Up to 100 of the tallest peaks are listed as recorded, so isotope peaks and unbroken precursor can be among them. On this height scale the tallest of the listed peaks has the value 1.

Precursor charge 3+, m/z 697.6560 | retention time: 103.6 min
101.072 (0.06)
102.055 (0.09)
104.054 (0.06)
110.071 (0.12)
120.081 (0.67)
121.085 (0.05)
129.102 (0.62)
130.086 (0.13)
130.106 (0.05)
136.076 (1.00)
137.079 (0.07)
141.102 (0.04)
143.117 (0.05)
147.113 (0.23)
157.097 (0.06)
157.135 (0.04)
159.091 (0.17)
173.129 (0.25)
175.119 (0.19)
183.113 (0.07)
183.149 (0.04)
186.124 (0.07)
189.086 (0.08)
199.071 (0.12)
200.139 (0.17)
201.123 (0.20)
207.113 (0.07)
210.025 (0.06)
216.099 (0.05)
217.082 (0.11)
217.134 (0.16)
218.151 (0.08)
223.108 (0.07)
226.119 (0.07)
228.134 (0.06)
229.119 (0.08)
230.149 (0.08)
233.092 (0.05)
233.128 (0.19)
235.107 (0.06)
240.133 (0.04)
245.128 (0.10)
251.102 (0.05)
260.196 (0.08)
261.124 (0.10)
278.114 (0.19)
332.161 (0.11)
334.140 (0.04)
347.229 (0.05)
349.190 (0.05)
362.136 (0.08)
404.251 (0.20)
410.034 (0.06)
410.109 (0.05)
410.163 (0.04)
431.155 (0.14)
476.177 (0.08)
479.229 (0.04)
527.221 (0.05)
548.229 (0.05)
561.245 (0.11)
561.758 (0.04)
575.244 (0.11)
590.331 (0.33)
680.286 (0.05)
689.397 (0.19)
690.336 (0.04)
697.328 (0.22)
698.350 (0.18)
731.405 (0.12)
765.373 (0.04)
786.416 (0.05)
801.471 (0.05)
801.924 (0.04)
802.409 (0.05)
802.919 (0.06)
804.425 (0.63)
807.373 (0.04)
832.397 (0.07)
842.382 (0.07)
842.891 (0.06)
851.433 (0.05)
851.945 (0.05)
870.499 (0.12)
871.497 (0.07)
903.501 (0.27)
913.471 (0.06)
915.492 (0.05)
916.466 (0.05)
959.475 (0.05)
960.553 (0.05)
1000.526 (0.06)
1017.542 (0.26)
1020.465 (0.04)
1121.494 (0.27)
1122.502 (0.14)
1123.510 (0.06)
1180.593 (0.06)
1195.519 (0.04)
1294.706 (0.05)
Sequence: FPYAFDTKPGSDTEWMAK
P(correct): 0.90
Share of listed intensity explained: 40%
Bonds covered: 8 of 17
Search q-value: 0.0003
Protein match: Uncharacterized protein (DPMN_180207, A0A9D4EHQ7)
Measured neutral mass: 2089.946 Da
Matched peaks: E immonium = 102.055; M immonium = 104.054; F immonium = 120.081; F immonium iso1 = 121.085; y1-H2O = 129.102; y1-NH3 = 130.086; y1-H2O iso1 = 130.106; Y immonium = 136.076; Y immonium iso1 = 137.079; y1 = 147.113; W immonium = 159.091; y2-H2O = 200.139; y2-NH3 = 201.123; a2 = 217.134; y2 = 218.151; b2 = 245.128; y3-NH3 = 332.161; AFD internal = 334.140; y3 = 349.190; b4 = 479.229; y10^2 = 561.245; y6 = 765.373; b7 = 842.382; y10 = 1121.494; y10 iso1 = 1122.502; y10 iso2 = 1123.510

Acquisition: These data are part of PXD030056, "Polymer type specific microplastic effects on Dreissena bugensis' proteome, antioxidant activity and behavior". This one is from Dreissena rostriformis bugensis. Peptides were generated by digestion with trypsin. Run on Q Exactive HF-X.